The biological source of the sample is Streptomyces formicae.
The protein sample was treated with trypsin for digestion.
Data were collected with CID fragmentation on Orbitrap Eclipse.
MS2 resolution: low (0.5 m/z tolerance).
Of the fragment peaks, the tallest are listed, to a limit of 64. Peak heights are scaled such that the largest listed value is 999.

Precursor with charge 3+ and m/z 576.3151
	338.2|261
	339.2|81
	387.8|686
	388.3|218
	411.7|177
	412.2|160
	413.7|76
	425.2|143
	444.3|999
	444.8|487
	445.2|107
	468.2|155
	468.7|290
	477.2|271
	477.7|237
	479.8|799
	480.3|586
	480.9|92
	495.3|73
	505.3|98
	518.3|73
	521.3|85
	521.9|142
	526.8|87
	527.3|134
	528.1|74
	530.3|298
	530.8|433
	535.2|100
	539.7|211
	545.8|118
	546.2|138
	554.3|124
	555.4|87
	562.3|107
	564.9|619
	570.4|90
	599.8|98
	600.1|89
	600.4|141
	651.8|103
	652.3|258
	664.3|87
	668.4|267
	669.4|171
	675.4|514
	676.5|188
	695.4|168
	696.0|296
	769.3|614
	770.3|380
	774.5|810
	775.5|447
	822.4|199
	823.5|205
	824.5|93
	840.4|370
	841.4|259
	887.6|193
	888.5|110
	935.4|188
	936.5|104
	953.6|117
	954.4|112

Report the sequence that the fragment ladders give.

The precursor ion at m/z 576.3151 carries charge 3+, so its neutral mass is 1725.923 Da.

The y ladder begins at 19.018 (water plus a proton) and is read from the C-terminus:
y2 338.2: +319.2 = a gap that could be R + Y
y3 425.2: +87.0 = S
y4 554.3: +129.1 = E
y5 668.4: +114.1 = N
y6 769.3: +100.9 = T
y7 840.4: +71.1 = A
y8 953.6: +113.2 = L/I
MH+ minus the last y ion: 773.3 = a stretch of undetermined residues

b fragments, read from the N-terminus, starting with one proton (1.007):
b 562.3: +561.3 = a gap that could be A + W, or C(+57.02) + P, or E + Q, or R + T, after taking off the terminal +304.21
b 675.4: +113.1 = L/I
b 774.5: +99.1 = V
b 887.6: +113.1 = L/I

The steps fix (561.3 Da)LVLATNES(319.2 Da), where a mass stands for residues that they leave open. Read L as L or I.

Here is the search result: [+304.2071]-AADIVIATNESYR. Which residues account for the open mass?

- [+304.2071]-AAD: calculated 561.308, observed 561.3
- YR: calculated 319.164, observed 319.2
Its calculated mass is 1725.922 Da, and the precursor gives 1725.923.

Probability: 99%
Identified fragments:
mz,ion
338.2,y2
425.2,y3
444.3,b6^2+
477.2,y8^2+
479.8,b7^2+
526.8,y9^2+
530.3,b8^2+
554.3,y4
562.3,b3
570.4,prec-H2O^3+
668.4,y5
675.4,b4
695.4,b11^2+
769.3,y6
770.3,y6 iso1
774.5,b5
775.5,b5 iso1
840.4,y7
841.4,y7 iso1
887.6,b6
888.5,b6 iso1
953.6,y8